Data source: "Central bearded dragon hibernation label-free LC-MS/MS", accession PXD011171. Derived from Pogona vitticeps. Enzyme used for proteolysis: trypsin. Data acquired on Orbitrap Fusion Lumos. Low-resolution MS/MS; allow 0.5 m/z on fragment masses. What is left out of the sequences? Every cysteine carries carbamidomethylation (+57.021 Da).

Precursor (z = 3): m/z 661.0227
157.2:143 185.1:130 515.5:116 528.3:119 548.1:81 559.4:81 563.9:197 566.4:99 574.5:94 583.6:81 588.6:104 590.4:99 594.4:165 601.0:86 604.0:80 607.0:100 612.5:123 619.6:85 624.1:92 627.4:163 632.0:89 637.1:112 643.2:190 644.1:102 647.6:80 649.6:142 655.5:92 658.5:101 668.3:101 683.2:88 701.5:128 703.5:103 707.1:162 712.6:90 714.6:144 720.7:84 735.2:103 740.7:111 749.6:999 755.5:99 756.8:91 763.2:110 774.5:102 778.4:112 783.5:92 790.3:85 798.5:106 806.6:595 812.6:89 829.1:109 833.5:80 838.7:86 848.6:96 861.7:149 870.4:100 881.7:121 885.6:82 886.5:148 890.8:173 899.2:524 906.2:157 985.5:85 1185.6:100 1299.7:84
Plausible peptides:
#1 ALGQNPTNAEVMKVLGNPK - 0.99
Modifications: none; Theoretical neutral mass: 1980.0462 Da; Precursor error: +0.0 ppm; Share of listed intensity explained: 40%; Bonds covered: 12 of 18; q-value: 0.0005; Protein: Calglandulin (MYL6, A0A6J0SXL8); Position in protein: 38-56; Precursor neutral mass: 1980.046 Da
Ions assigned:
y14 2+ 749.6
y15 2+ 806.6
y17 2+ 899.2
y6 627.4
y8 886.5
a2 157.2
b2 185.1
y5 528.3
b8-H2O 778.4
y16 2+ 870.4
y11 1185.6
y7 755.5
b16 2+ 812.6
y9 985.5
y12 1299.7